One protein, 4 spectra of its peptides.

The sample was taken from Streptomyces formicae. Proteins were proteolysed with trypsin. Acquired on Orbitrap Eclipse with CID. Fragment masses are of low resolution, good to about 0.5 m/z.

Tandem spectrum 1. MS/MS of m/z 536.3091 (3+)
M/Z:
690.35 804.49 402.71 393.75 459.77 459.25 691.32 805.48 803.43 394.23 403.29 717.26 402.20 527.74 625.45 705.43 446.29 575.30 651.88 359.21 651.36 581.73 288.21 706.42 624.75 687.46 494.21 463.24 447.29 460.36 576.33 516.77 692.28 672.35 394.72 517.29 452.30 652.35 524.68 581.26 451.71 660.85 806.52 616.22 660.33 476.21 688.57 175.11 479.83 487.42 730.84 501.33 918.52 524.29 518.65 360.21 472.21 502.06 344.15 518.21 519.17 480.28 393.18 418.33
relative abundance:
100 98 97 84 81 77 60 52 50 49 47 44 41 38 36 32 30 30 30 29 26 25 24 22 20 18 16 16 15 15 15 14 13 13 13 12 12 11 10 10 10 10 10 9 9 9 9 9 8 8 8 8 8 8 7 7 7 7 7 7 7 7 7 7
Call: [TMTpro]-LWTVLDESALR
Assignment confidence: almost certain
Peak annotations:
175.11: y1
288.21: y2
359.21: y3
360.21: y3 iso1
393.18: y7-H2O++
402.71: y7++
418.33: b1
446.29: y4
451.71: y8++
459.77: b5++
516.77: b6++
575.30: y5
576.33: y5 iso1
581.26: b7++
624.75: b8++
651.36: b9-H2O++
660.85: b9++
672.35: y6-H2O
687.46: b3-H2O
688.57: b3-H2O iso1
690.35: y6
705.43: b3
717.26: b10++
803.43: y7
804.49: b4
805.48: b4 iso1

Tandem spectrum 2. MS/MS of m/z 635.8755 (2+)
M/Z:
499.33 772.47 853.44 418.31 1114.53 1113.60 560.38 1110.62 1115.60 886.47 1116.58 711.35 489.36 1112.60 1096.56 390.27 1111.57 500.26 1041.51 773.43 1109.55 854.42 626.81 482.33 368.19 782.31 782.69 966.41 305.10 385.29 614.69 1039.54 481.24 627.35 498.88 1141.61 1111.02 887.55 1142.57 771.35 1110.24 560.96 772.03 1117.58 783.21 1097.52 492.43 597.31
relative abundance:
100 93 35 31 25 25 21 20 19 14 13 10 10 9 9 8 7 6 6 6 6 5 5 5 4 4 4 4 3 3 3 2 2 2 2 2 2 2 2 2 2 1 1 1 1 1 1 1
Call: [TMTpro]-IAAPDNPLR
Assignment confidence: almost certain
Peak annotations:
368.19: y3-NH3
385.29: y3
390.27: a1
418.31: b1
481.24: y4-H2O
482.33: y4-NH3
489.36: b2
499.33: y4
500.26: y4 iso1
560.38: b3
626.81: p-H2O++
711.35: y6
772.47: b5
773.43: b5 iso1
782.31: y7
853.44: y8
854.42: y8 iso1
886.47: b6
887.55: b6 iso1
966.41: b7-NH3
1096.56: b8
1097.52: b8 iso1

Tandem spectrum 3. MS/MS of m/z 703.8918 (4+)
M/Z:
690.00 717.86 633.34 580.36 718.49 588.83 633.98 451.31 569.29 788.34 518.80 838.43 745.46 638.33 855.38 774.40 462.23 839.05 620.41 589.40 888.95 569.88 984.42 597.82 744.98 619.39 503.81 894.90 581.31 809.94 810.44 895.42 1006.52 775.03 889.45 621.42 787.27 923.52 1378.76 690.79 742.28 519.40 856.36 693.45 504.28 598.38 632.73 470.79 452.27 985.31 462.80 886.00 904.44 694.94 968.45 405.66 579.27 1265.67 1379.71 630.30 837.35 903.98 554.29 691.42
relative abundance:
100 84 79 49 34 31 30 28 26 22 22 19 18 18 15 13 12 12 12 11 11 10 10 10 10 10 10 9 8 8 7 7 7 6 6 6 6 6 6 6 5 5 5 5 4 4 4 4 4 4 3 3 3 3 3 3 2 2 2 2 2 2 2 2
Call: [TMTpro]-AYAEALITGALPETTPTDIEK[TMTpro]
Assignment confidence: almost certain
Peak annotations:
451.31: y1
452.27: y1 iso1
462.23: b6++
503.81: y6++
518.80: b7++
554.29: y7++
569.29: b8++
580.36: y2
581.31: y2 iso1
597.82: b9++
633.34: b10++
690.00: b11++
693.45: y3
717.86: y10++
774.40: y11++
809.94: y12++
810.44: b5
838.43: y13++
888.95: y14++
894.90: b15-H2O++
903.98: b15++
923.52: b6
1006.52: y6
1265.67: b10
1378.76: b11
1379.71: b11 iso1

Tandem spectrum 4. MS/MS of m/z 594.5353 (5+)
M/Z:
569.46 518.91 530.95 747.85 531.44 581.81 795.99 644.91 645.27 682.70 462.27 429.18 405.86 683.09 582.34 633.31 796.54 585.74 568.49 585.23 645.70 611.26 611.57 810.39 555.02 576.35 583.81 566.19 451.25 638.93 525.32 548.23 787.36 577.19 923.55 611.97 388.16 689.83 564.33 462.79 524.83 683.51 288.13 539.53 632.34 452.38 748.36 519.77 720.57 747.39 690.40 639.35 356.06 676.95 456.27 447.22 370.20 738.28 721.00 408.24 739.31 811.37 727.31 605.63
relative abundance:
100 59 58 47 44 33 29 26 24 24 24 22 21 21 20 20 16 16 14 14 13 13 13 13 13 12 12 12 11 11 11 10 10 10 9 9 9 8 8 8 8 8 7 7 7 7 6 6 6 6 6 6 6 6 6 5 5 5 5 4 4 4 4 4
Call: [TMTpro]-AYAEALITGALPETTPTDIEK[TMTpro]R
Assignment confidence: almost certain
Peak annotations:
518.91: b7++
530.95: y11+++
581.81: y7++
611.57: y14+++
632.34: y8++
645.27: y15+++
683.09: y9++ or y16+++
689.83: b11++
747.85: y10++
795.99: y11++
810.39: b5
811.37: b5 iso1
923.55: b6

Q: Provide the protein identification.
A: Putative DNA-binding protein (KY5_3491, A0A291Q9Y5).

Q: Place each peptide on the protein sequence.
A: AYAEALITGALPETTPTDIEK (126-146), AYAEALITGALPETTPTDIEKR (126-147), IAAPDNPLR (158-166), LWTVLDESALR (167-177).

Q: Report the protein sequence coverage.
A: They cover 15% of the protein, 42 of its 285 residues.